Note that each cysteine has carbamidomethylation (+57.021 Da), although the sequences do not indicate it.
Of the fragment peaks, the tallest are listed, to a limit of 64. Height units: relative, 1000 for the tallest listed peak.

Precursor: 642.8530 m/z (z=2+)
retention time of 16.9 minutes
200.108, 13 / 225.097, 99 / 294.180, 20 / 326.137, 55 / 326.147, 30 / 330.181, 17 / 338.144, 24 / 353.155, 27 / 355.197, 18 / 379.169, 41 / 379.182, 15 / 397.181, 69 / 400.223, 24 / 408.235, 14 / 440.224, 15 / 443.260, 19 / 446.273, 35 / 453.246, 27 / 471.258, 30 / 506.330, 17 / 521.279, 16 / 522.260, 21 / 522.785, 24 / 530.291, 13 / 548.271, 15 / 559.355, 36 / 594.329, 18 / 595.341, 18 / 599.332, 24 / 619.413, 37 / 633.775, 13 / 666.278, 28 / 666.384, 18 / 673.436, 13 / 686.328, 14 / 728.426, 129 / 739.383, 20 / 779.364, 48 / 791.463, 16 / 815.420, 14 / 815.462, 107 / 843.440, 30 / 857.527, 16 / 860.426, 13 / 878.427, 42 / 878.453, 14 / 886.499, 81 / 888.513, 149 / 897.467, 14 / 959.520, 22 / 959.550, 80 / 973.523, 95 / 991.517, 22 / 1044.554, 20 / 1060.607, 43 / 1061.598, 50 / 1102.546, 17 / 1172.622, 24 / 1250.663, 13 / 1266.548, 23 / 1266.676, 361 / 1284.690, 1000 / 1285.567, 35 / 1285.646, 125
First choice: SHTAPGDIVLFK
Assignment confidence: 90%
Mods: none; Theoretical neutral mass: 1283.6874 Da; Matched intensity: 51%; Backbone bonds with an ion: 9 of 11; Source protein: UDP-N-acetylmuramoyl-tripeptide--D-alanyl-D-alanine ligase (murF, B2UPL4); Measured neutral mass: 1283.691 Da; Residues the ladder does not order: G6-D7, F11-K12
Ions assigned:
200.108, 13 "?" / 225.097, 99 "b2" / 294.180, 20 "y2" / 326.137, 55 "?" / 326.147, 30 "b3" / 330.181, 17 "?" / 338.144, 24 "?" / 353.155, 27 "?" / 355.197, 18 "?" / 379.169, 41 "b4-H2O" / 379.182, 15 "?" / 397.181, 69 "b4" / 400.223, 24 "?" / 408.235, 14 "?" / 440.224, 15 "?" / 443.260, 19 "?" / 446.273, 35 "?" / 453.246, 27 "?" / 471.258, 30 "?" / 506.330, 17 "y4" / 521.279, 16 "?" / 522.260, 21 "?" / 522.785, 24 "?" / 530.291, 13 "?" / 548.271, 15 "?" / 559.355, 36 "?" / 594.329, 18 "?" / 595.341, 18 "int. PGDIVL" / 599.332, 24 "y11²⁺" / 619.413, 37 "y5" / 633.775, 13 "?" / 666.278, 28 "b7" / 666.384, 18 "?" / 673.436, 13 "?" / 686.328, 14 "?" / 728.426, 129 "?" / 739.383, 20 "?" / 779.364, 48 "b8" / 791.463, 16 "y7" / 815.420, 14 "?" / 815.462, 107 "?" / 843.440, 30 "?" / 857.527, 16 "?" / 860.426, 13 "b9-H2O" / 878.427, 42 "b9" / 878.453, 14 "?" / 886.499, 81 "?" / 888.513, 149 "y8" / 897.467, 14 "?" / 959.520, 22 "?" / 959.550, 80 "y9" / 973.523, 95 "?" / 991.517, 22 "b10" / 1044.554, 20 "?" / 1060.607, 43 "y10" / 1061.598, 50 "?" / 1102.546, 17 "?" / 1172.622, 24 "?" / 1250.663, 13 "?" / 1266.548, 23 "?" / 1266.676, 361 "?" / 1284.690, 1000 "precursor" / 1285.567, 35 "?" / 1285.646, 125 "?"
Likely also present: LGAASASPLETLR [z=2] - y6 728.426, y7 815.462, y8 886.499, b10 897.467, y9 973.523, y12 1172.622

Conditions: Source organism: Akkermansia muciniphila ATCC BAA-835. Sample details: strain: ATCC BAA-835; treatment: monoculture; medium: BHI base medium; material: cell pellet; time: 24 h. The proteins were cleaved with trypsin. Acquisition instrument: timsTOF Pro.